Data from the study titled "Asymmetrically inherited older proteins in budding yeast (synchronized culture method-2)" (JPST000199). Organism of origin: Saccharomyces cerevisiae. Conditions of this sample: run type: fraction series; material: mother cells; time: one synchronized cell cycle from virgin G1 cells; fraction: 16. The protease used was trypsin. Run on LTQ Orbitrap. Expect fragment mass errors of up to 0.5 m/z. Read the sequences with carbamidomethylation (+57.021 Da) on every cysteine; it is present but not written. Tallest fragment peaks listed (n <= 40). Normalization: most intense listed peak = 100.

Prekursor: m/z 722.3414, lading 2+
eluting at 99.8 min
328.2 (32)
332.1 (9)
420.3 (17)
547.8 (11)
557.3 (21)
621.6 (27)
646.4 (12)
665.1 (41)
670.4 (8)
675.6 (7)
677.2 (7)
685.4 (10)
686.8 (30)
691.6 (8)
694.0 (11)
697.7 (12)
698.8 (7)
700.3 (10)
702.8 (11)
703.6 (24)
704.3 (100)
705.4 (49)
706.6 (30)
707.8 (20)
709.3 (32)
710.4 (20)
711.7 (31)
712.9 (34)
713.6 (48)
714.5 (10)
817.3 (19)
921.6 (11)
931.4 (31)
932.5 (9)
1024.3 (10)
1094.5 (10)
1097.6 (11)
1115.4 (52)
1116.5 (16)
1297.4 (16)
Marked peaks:
ion	m/z
y5	704.3
y5 iso1	705.4
p-H2O++	713.6
y10++	665.1
y7	931.4
y9++	621.6
y4	557.3
y6	817.3
y3	420.3
b10	1297.4
y8++	547.8
y8	1094.5
b8	1024.3
b3-H2O	332.1
y7 iso1	932.5
Possible identities:
1. DSFYNIFHCLK	0.99
Modified residues: only the fixed ones
Elemental formula: C67H94N16O18S
Monoisotopic mass: 1442.6653 Da
Bond coverage: 9 of 10
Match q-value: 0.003
Taxon: Saccharomyces cerevisiae
Order not fixed by the main ion series: C9-L10